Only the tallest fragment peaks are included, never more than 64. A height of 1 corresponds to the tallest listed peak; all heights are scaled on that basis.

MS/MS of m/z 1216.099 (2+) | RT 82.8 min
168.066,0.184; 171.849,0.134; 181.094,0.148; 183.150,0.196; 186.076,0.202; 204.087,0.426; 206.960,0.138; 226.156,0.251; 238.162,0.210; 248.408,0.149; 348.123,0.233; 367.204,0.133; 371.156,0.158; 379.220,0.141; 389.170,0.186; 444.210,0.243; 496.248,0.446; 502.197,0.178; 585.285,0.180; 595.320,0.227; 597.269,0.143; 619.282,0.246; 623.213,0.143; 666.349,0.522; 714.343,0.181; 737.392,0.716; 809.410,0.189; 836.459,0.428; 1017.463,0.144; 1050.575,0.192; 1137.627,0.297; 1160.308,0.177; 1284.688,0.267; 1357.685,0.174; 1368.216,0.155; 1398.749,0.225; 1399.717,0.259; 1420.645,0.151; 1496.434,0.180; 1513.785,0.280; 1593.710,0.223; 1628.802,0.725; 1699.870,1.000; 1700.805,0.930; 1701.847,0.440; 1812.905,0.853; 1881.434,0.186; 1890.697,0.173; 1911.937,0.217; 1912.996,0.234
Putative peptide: TASEMVLADDNFSTIVAAVEEGR[+6.0201], probability 99%
Modifications: a heavy SILAC label on R23 | Calculated monoisotopic mass: 2430.1680 Da | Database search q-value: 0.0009
Marked peaks: 238.162 [y2+] | 367.204 [y3+] | 496.248 [y4+] | 595.320 [y5+] | 666.349 [y6+] | 737.392 [y7+] | 836.459 [y8+] | 1050.575 [y10+] | 1137.627 [y11+] | 1284.688 [y12+] | 1398.749 [y13+] | 1513.785 [y14+] | 1628.802 [y15+] | 1812.905 [y17+] | 1911.937 [y18+] | 389.170 [b4+] | 619.282 [b6+] | 371.156 [b4-H2O+] | 502.197 [b5-H2O+] | 714.343 [b7-H2O+] | 348.123 [int. SEM]

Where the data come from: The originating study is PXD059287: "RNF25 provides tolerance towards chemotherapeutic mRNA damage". Source species: Homo sapiens. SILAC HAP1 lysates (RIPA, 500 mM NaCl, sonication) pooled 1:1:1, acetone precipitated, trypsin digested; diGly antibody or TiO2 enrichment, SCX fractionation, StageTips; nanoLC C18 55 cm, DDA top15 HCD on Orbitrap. Sample details: strain: HAP1; material: cells; dose: 5 µM; time: 4 hours; extract: diGly (ubiquitin remnant) peptide enrichment. The peptides result from digestion with trypsin. Spectra were recorded on Q Exactive Plus using HCD fragmentation.